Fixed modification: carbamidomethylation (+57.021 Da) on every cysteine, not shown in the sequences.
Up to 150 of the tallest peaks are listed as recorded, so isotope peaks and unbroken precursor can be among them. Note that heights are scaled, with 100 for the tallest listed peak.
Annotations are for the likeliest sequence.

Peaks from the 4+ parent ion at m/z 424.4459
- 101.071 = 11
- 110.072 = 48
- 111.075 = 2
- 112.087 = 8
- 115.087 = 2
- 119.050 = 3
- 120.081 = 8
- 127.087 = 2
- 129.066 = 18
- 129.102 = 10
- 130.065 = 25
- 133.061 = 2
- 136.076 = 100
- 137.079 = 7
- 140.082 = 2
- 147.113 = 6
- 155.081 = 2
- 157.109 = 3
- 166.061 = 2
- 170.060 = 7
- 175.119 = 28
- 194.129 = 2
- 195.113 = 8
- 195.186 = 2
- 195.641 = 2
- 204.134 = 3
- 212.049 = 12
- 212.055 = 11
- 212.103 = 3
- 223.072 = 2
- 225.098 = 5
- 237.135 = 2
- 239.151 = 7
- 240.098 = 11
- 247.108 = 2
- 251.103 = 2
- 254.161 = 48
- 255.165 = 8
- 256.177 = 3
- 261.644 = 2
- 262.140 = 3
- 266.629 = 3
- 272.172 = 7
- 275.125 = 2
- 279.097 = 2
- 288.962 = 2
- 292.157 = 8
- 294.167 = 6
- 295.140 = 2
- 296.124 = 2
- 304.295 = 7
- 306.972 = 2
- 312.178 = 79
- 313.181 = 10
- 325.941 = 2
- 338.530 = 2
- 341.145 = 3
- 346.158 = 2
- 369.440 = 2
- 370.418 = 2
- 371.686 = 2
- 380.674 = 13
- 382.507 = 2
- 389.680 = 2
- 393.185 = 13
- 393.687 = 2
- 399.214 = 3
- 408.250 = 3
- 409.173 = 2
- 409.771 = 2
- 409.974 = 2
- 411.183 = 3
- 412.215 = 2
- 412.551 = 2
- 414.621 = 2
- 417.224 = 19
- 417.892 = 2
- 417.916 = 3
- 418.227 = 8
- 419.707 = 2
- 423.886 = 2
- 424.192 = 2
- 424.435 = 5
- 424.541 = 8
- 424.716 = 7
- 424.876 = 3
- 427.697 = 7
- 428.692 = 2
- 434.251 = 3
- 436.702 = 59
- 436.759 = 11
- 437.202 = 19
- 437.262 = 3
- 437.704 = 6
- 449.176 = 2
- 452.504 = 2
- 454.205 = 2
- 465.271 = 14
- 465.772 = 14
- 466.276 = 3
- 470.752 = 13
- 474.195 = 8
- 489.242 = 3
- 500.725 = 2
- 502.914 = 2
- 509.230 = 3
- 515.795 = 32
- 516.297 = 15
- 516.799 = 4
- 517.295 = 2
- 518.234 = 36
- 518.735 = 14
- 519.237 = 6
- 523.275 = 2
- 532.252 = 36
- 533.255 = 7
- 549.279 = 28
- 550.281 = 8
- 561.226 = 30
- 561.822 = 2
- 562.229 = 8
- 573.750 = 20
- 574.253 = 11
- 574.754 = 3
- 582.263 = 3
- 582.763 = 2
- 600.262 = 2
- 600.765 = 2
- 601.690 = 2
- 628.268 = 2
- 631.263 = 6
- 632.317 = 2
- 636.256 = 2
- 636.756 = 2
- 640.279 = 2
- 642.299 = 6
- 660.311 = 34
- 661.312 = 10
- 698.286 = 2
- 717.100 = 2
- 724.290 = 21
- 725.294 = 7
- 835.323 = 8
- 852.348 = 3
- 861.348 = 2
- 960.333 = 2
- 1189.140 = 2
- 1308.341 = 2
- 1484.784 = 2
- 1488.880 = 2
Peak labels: 175.119 is y1, 312.178 is y2, 292.157 is y4(2+), 393.185 is y6(2+), 436.702 is y7(2+), 518.234 is y8(2+), 582.263 is y9(2+), 254.161 is b2, 417.224 is b3, 532.252 is b4, 266.629 is b4(2+), 660.311 is b5, 157.109 is y1-H2O, 294.167 is y2-H2O, 427.697 is y7-H2O(2+), 509.230 is y8-H2O(2+), 573.750 is y9-NH3(2+), 631.263 is y10-NH3(2+), 237.135 is b2-NH3, 399.214 is b3-H2O, 642.299 is b5-H2O, 632.317 is a5, 251.103 is int(YS), 279.097 is int(YD), 474.195 is int(SDRD), 101.071 is Imm-Q, 110.072 is Imm-H, 112.087 is Imm-R-NH3, 136.076 is Imm-Y, 111.075 is Imm-H iso1, 137.079 is Imm-Y iso1, 255.165 is b2 iso1, 313.181 is y2 iso1, 393.687 is y6(2+) iso1, 418.227 is b3 iso1, 437.202 is y7(2+) iso1, 437.704 is y7(2+) iso2, 518.735 is y8(2+) iso1, 519.237 is y8(2+) iso2, 533.255 is b4 iso1, 574.253 is y9-NH3(2+) iso1, 574.754 is y9-NH3(2+) iso2, 582.763 is y9(2+) iso1, 661.312 is b5 iso1
Best candidate: RPYDQYSSDRDHR (very high)
Precursor mass error: -0.7 ppm
Protein match: Chromodomain-helicase-DNA-binding protein 2 (CHD2, O14647)
Location: 1698-1710
Taxon: Homo sapiens
Observed mass: 1693.754 Da

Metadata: In terms of species, the sample is from Homo sapiens. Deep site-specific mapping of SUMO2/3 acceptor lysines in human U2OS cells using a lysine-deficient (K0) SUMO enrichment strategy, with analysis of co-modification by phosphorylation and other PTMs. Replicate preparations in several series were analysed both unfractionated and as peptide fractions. The proteins underwent trypsin digestion. Precursors were fragmented using HCD.